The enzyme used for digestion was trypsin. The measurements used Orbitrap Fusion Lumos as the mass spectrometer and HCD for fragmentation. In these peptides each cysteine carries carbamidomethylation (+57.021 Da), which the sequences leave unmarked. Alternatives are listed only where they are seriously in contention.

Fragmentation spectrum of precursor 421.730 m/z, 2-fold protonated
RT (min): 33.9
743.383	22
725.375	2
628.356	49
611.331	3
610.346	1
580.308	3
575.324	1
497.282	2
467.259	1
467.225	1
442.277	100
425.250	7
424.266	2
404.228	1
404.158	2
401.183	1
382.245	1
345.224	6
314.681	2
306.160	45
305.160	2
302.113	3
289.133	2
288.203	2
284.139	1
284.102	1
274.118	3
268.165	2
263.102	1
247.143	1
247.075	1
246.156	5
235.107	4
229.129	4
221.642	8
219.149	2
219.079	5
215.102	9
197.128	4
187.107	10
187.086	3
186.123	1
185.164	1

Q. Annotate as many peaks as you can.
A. y2 = 246.156, y3 = 345.224, y4 = 442.277, y4²⁺ = 221.642, y5 = 628.356, y5²⁺ = 314.681, y6 = 743.383, b2 = 215.102, b3 = 401.183, y2-NH3 = 229.129, y4-H2O = 424.266, y4-NH3 = 425.250, y5-NH3 = 611.331, y6-H2O = 725.375, a2 = 187.107, PV internal = 197.128, PVA internal = 268.165, DW-CO internal = 274.118, WP internal = 284.139, DW internal = 302.113

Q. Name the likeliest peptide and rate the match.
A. VDWPVAR [firm, 99%]